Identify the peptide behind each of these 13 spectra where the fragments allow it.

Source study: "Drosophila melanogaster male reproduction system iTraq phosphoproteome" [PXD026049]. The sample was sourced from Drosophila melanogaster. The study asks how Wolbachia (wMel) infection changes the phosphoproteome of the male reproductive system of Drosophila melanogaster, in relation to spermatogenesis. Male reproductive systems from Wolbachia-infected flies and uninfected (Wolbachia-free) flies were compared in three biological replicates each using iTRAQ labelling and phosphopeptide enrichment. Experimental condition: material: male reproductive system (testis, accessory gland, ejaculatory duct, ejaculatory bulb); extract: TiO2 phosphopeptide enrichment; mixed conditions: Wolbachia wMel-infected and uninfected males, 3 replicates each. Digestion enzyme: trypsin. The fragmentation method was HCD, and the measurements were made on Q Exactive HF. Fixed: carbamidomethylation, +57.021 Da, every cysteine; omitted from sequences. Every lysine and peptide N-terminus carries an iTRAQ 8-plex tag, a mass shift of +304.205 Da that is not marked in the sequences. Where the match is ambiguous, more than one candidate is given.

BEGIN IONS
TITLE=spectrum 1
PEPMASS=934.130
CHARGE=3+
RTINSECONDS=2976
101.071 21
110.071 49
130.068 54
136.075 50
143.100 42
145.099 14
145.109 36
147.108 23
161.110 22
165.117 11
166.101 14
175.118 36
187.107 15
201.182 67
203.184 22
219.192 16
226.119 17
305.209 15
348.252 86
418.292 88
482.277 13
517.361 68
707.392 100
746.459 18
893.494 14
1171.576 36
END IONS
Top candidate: LVTQTS[Phospho]ESNVSVDYSVPQHGLR
Chance of being right: 0.35
Lower-ranked matches: LVTQT[Phospho]SESNVSVDYSVPQHGLR [0.25]; LVTQTSES[Phospho]NVSVDYSVPQHGLR [0.15]; LVTQTSESNVS[Phospho]VDYSVPQHGLR [0.15]
Neutral mass: 2799.368 Da
Fragment matches, assuming the first: 707.392 y6; 418.292 b1; 517.361 b2; 136.075 imm. Y; 110.071 imm. H; 175.118 y1; 1171.576 y10; 101.071 imm. Q; 746.459 b4; 226.119 int(PQ); 305.209 tag ion; 187.107 int(VS); 893.494 y8; 482.277 y4

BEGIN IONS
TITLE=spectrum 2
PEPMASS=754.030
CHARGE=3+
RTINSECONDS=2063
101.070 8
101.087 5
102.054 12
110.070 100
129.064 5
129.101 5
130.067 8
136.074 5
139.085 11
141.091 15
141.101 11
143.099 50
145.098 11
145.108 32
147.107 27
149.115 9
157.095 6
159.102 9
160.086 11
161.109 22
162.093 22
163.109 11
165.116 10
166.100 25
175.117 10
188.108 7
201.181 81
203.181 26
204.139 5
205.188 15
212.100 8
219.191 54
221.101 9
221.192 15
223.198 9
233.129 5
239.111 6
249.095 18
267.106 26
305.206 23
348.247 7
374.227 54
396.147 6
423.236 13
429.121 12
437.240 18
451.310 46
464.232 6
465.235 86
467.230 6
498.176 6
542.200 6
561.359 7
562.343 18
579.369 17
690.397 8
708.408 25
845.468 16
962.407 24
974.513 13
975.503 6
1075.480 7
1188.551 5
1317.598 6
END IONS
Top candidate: CPS[Phospho]ESDLIEHEQK
Chance of being right: 0.50
Lower-ranked matches: CPSES[Phospho]DLIEHEQK [0.50]
Neutral mass: 2259.068 Da
Fragment matches, assuming the first: 110.070 imm. H; 465.235 b1; 451.310 y1; 708.408 y3; 962.407 b6-H3PO4; 305.206 tag ion; 437.240 a1; 562.343 y2-NH3; 579.369 y2; 845.468 y4; 423.236 y4^2; 974.513 y5; 102.054 imm. E; 101.070 imm. Q; 690.397 y3-H2O; 561.359 y2-H2O; 1075.480 b7-H3PO4; 396.147 int(EHE); 1317.598 b9-H3PO4

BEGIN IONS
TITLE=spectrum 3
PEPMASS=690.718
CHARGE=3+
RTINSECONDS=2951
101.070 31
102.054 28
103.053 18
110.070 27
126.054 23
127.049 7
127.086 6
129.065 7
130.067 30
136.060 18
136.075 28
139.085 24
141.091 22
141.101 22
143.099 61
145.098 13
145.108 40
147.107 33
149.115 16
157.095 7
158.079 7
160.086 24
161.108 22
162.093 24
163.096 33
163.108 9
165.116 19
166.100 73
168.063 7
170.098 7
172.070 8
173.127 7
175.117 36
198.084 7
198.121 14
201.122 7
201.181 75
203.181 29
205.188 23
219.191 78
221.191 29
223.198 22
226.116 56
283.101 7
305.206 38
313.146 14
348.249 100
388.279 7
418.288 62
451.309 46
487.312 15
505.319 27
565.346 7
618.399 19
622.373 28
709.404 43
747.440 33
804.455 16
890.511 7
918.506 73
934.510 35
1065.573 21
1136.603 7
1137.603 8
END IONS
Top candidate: LSLEGNFAPQSGNK
Chance of being right: 0.99
Share of listed intensity explained: 32%
Neutral mass: 2069.132 Da
Fragment matches: 918.506 b6; 418.288 b1; 451.309 y1; 709.404 y4; 305.206 tag ion; 934.510 y6; 747.440 b4; 101.070 imm. Q; 102.054 imm. E; 622.373 y3; 505.319 b2; 1065.573 b7; 618.399 b3; 804.455 b5; 487.312 b2-H2O; 1137.603 b8 isotope; 1136.603 b8; 565.346 y2; 890.511 a6

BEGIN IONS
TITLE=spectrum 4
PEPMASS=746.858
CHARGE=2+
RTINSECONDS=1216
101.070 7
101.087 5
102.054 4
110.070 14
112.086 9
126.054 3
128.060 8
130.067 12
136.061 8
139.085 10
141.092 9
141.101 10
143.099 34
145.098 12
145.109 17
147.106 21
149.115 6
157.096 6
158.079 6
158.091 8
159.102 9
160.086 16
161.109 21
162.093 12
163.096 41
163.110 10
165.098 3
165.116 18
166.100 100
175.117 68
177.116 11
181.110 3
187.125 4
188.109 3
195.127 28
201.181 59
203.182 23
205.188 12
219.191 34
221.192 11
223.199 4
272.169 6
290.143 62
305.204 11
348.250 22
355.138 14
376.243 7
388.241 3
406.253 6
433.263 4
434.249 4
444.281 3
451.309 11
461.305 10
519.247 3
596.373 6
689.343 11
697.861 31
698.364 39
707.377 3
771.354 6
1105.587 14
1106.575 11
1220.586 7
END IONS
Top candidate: RYPS[Phospho]TVDDR
Chance of being right: 0.50
Lower-ranked matches: RYPST[Phospho]VDDR [0.45]
Neutral mass: 1491.701 Da
Fragment matches, assuming the first: 175.117 y1; 290.143 y2; 698.364 p-H3PO4^2 isotope; 697.861 p-H3PO4^2; 1105.587 b7-H3PO4; 461.305 b1; 112.086 imm. R-NH3; 158.091 y1-NH3; 771.354 y7-H3PO4; 596.373 a2

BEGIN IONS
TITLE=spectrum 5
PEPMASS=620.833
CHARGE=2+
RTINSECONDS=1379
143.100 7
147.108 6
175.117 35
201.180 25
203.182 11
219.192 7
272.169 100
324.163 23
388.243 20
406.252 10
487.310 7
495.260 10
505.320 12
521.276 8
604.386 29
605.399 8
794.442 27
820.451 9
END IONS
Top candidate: TVVPTS[Phospho]PR
Chance of being right: 0.90
Share of listed intensity explained: 52%
Neutral mass: 1239.651 Da
Fragment matches: 272.169 y2; 175.117 y1; 604.386 b3; 505.320 b2; 487.310 b2-H2O

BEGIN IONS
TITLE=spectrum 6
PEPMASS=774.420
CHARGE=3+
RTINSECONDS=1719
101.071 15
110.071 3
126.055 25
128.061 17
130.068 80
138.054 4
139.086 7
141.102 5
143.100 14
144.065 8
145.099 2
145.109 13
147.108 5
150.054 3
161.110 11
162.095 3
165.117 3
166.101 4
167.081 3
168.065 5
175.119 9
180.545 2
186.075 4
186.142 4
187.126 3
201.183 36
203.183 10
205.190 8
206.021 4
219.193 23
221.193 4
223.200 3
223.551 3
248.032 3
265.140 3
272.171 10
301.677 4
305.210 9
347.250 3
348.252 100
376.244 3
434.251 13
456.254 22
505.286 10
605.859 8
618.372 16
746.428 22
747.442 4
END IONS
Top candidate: EALQPTS[Phospho]PPQKPPSR
Chance of being right: 0.85
Lower-ranked matches: EALQPT[Phospho]SPPQKPPSR [0.15]
Share of listed intensity explained: 22%
Neutral mass: 2320.238 Da
Fragment matches, assuming the first: 746.428 b4; 456.254 y4; 618.372 b3; 101.071 imm. Q; 434.251 b1; 505.286 b2; 305.210 tag ion; 175.119 y1; 605.859 y8^2

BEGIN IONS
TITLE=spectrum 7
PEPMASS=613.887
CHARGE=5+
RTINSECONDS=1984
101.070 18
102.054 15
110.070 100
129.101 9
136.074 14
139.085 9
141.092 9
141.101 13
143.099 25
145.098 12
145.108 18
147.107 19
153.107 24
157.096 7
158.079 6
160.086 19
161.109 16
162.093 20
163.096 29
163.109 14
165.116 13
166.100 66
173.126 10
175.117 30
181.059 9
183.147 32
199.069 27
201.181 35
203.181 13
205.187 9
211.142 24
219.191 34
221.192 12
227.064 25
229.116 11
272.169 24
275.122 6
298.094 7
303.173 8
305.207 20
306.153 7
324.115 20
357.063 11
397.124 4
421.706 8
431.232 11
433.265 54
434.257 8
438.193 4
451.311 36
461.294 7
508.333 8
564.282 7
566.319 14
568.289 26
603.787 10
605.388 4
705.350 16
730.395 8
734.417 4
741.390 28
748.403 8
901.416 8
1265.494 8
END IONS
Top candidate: QIDSLPLREEPS[Phospho]DDEDHHHQQR
Chance of being right: 0.70
Lower-ranked matches: QIDS[Phospho]LPLREEPSDDEDHHHQQR [0.15]
Neutral mass: 3064.399 Da
Fragment matches, assuming the first: 110.070 imm. H; 433.265 b1; 175.117 y1; 568.289 y4; 305.207 tag ion; 101.070 imm. Q; 705.350 y5; 102.054 imm. E; 431.232 y3; 730.395 b4-H2O; 421.706 y6^2; 303.173 y2; 748.403 b4

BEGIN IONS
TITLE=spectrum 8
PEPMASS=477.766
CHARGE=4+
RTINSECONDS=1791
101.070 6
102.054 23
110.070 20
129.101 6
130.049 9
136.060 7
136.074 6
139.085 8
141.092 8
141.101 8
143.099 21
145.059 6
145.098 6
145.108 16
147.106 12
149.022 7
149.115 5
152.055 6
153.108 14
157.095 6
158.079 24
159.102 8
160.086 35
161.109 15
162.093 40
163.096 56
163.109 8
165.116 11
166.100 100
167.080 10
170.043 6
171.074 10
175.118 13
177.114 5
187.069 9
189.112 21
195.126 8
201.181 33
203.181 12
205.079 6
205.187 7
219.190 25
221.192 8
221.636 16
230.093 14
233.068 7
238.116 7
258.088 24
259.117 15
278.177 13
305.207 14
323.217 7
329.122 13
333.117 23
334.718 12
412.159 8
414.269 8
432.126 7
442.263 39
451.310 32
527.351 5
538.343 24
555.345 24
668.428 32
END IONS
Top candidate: HLIPCATSGESK
Chance of being right: 0.90
Share of listed intensity explained: 29%
Neutral mass: 1907.035 Da
Fragment matches: 442.263 b1; 668.428 b3; 451.310 y1; 555.345 b2; 538.343 y2; 102.054 imm. E; 333.117 int(CAT); 110.070 imm. H; 221.636 b1^2; 305.207 tag ion; 278.177 b2^2; 329.122 int(PCA); 334.718 b3^2; 414.269 a1; 527.351 a2

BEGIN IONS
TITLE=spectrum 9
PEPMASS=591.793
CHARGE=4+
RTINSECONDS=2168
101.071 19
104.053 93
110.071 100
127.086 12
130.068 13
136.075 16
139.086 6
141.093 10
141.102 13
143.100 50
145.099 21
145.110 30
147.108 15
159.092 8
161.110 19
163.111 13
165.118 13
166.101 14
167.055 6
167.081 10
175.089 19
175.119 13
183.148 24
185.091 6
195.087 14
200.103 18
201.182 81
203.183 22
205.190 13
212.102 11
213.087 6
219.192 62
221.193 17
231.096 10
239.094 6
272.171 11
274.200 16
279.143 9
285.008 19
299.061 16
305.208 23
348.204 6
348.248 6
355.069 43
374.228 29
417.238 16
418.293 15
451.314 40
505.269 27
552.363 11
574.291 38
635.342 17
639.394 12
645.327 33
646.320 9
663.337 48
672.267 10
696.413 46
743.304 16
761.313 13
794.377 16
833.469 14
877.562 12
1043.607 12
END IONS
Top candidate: S[Phospho]MSAMAQTEPIHGSTK
Chance of being right: 0.98
Share of listed intensity explained: 37%
Neutral mass: 2363.143 Da
Fragment matches: 110.071 imm. H; 104.053 imm. M; 663.337 b4-H3PO4; 696.413 y4; 451.314 y1; 505.269 b2-H3PO4; 305.208 tag ion; 101.071 imm. Q; 794.377 b5-H3PO4; 743.304 b4-H2O; 417.238 y5^2; 833.469 y5; 761.313 b4; 639.394 y3; 1043.607 y7; 552.363 y2; 672.267 b3-H2O

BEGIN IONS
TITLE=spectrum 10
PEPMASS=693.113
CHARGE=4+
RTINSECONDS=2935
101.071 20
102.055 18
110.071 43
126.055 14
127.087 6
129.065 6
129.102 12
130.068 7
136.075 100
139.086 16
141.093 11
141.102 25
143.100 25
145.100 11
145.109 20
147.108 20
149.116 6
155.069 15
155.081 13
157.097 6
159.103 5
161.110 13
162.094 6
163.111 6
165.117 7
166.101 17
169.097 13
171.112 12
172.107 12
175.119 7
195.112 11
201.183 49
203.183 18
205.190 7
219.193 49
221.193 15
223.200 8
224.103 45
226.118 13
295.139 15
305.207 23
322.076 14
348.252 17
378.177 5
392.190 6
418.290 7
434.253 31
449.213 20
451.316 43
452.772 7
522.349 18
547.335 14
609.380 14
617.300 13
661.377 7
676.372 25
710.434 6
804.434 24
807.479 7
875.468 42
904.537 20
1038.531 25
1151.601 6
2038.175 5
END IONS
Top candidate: EIEQAYIPAPGS[Phospho]PGAPPTSAK
Chance of being right: 0.99
Share of listed intensity explained: 40%
Neutral mass: 2768.423 Da
Fragment matches: 136.075 imm. Y; 451.316 y1; 875.468 b5; 434.253 b1; 1038.531 b6; 676.372 b3; 804.434 b4; 101.071 imm. Q; 904.537 y6; 522.349 y2; 102.055 imm. E; 609.380 y3; 547.335 b2; 322.076 int(PGS[Phospho]); 226.118 int(APG); 452.772 y6^2; 807.479 y5; 1151.601 b7; 710.434 y4

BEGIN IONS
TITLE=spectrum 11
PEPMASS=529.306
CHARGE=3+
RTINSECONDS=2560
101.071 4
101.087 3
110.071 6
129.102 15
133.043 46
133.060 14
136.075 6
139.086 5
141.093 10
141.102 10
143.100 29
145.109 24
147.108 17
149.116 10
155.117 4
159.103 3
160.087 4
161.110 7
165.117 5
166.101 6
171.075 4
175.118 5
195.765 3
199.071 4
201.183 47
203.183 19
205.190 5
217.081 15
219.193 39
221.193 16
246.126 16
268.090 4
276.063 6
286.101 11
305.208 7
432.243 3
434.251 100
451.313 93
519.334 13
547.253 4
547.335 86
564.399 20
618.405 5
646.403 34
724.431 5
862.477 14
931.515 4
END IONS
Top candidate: ELVTDCLK
Chance of being right: 0.99
Share of listed intensity explained: 53%
Neutral mass: 1584.896 Da
Fragment matches: 434.251 b1; 451.313 y1; 547.335 b2; 133.043 imm. C(cam); 646.403 b3; 564.399 y2; 217.081 int(TD); 862.477 b5; 276.063 int(DC); 724.431 y3; 618.405 a3; 199.071 int(TD-H2O)

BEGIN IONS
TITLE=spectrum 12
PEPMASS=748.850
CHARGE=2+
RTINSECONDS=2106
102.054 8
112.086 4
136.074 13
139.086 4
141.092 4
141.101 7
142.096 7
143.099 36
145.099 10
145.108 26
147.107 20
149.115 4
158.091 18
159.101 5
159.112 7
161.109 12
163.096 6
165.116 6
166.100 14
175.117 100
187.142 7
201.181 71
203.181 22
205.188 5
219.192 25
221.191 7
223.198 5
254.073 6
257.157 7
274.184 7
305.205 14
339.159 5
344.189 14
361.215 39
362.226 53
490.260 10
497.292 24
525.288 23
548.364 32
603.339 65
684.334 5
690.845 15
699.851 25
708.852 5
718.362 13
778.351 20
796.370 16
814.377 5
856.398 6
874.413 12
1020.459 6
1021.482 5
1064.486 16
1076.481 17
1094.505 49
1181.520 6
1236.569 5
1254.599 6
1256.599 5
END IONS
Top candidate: GYSS[Phospho]DIESVR
Chance of being right: 0.75
Lower-ranked matches: GYS[Phospho]SDIESVR [0.20]
Neutral mass: 1495.685 Da
Fragment matches, assuming the first: 175.117 y1; 603.339 y5; 362.226 b1; 361.215 y3; 699.851 p-H3PO4^2; 497.292 a2; 525.288 b2; 158.091 y1-NH3; 796.370 b5-H3PO4; 344.189 y3-NH3; 136.074 imm. Y; 718.362 y6; 874.413 y8-H3PO4; 490.260 y4; 102.054 imm. E; 274.184 y2; 257.157 y2-NH3; 112.086 imm. R-NH3

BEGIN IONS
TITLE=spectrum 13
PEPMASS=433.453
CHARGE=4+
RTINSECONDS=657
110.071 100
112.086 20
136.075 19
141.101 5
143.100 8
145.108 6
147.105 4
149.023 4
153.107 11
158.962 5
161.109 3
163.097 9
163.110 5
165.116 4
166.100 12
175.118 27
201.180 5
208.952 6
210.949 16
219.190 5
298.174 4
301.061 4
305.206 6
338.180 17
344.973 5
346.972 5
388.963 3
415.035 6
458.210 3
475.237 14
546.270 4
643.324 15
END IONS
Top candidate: HRS[Phospho]RS[Phospho]PAHYR
Chance of being right: 0.99
Share of listed intensity explained: 61%
Neutral mass: 1729.783 Da
Fragment matches: 110.071 imm. H; 175.118 y1; 112.086 imm. R-NH3; 136.075 imm. Y; 338.180 y2; 643.324 y5; 475.237 y3; 546.270 y4; 458.210 y3-NH3